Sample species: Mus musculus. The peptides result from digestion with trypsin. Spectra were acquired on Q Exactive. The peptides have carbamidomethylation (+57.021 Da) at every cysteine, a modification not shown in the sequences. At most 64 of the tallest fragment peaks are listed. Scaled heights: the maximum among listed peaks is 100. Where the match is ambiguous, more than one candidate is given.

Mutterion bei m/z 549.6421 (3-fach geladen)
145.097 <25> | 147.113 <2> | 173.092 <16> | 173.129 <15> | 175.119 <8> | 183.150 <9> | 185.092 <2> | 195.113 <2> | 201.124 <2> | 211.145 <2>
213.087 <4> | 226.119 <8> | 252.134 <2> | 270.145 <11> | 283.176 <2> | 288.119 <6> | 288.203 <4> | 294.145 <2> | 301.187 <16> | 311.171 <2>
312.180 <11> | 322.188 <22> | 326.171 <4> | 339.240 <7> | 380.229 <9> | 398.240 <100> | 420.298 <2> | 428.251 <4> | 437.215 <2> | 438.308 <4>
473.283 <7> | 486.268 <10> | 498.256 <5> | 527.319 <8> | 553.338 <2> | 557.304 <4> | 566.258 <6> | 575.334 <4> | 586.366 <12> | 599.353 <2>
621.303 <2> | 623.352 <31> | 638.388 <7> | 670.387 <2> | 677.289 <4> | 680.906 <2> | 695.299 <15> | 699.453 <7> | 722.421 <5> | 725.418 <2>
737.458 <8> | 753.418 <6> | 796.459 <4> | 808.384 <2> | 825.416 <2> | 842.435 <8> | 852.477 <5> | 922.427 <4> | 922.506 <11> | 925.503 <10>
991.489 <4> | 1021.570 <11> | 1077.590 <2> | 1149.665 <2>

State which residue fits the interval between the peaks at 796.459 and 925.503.
gap=129.044; residue=glutamate (E); residue mass=129.043

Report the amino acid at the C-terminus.
K, that is, lysine.

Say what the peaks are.
y1 at 147.113; y3 at 301.187; y4 at 398.240; y6 at 623.352; y6(2+) at 312.180; y7 at 722.421; y9 at 922.506; y10 at 1021.570; y11 at 1149.665; y11(2+) at 575.334; b2 at 173.092; b3 at 288.119; b5 at 498.256; b7 at 725.418; b8 at 796.459; b9 at 925.503; y3-H2O at 283.176; y4-H2O at 380.229; a2 at 145.097; internal PI-CO at 183.150; internal DP-CO at 185.092; internal PP at 195.113; internal PI at 211.145; internal DP at 213.087; internal PQ at 226.119; internal PPG at 252.134; internal DPI at 326.171; internal PIK at 339.240; internal KVAE at 428.251; internal PIKV at 438.308; internal PIKVAE at 638.388

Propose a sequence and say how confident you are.
TADPIKVAEVPQPPGK
Confidence in the match: 0.99
Probably mixed in: KAGTQIENIEEDFR (3+, m/z 550.61): y1 at 175.119; y2 at 322.188; y3 at 437.215; b5 at 486.268; y4 at 566.258; b6 at 599.353; y5 at 695.299; y6 at 808.384; b8 at 842.435; y7 at 922.427